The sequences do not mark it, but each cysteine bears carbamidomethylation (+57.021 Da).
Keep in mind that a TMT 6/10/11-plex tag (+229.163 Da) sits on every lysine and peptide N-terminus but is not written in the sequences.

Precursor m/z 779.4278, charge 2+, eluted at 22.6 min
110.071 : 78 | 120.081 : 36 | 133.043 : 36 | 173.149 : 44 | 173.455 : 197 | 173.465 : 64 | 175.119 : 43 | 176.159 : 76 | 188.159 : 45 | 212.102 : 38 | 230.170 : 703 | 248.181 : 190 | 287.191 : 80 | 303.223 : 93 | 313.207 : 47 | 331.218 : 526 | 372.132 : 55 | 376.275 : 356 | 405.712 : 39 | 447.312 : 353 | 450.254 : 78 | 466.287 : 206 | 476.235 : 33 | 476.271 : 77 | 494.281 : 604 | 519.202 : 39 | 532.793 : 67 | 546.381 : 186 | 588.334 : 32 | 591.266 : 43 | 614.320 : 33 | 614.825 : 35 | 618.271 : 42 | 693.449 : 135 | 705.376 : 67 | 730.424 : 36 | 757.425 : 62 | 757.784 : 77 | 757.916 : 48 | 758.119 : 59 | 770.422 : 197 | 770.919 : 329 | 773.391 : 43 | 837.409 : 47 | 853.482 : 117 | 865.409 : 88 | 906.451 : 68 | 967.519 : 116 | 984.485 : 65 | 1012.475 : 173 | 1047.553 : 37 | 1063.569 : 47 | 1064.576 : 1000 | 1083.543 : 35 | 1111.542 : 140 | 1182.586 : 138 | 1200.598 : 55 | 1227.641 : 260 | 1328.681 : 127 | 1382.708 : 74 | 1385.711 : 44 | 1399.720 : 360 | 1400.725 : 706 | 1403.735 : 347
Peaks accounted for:
376.275 y(1) +K
447.312 y(2) +A
546.381 y(3) +V
693.449 y(4) +F
853.482 y(5) +C
967.519 y(6) +N
1064.576 y(7) +P
532.793 y(7)++
1227.641 y(8) +Y
614.320 y(8)++
331.218 b(1) +T
494.281 b(2) +Y
705.376 b(4) +PN
865.409 b(5) +C
1012.475 b(6) +F
1111.542 b(7) +V
1182.586 b(8) +A
1047.553 y(7)-NH3
476.271 b(2)-H2O
303.223 a(1)
466.287 a(2)
837.409 a(5)
984.485 a(6)
1083.543 a(7)
770.422 parent-H2O++
770.919 parent-NH3++
212.102 PN internal
372.132 PNC internal
519.202 PNCF internal
618.271 PNCFV internal
120.081 imm F
133.043 imm C(cam)
230.170 cleaved tag
614.825 y(8)++ isotope
Proposed sequence: TYPNCFVAK [confident, 99%]
Modifications: only the fixed ones; Molecular formula: C66[13C]8H114N14[15N]2O18S; Share of listed intensity explained: 66%; Source protein: DEP domain-containing mTOR-interacting protein (DEPTOR, Q8TB45); Protein positions: 59-67; Protein's organism: Homo sapiens

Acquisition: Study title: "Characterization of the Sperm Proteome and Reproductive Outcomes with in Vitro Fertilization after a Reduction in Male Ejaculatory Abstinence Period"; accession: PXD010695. The origin of the sample is Homo sapiens. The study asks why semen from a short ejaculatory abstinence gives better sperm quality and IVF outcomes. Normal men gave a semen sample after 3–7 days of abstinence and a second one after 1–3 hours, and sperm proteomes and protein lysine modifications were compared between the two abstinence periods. The sample: material: sperm from semen; clinical group: normal. Digestion: trypsin. The instrument was Orbitrap Fusion, and the fragmentation method was HCD.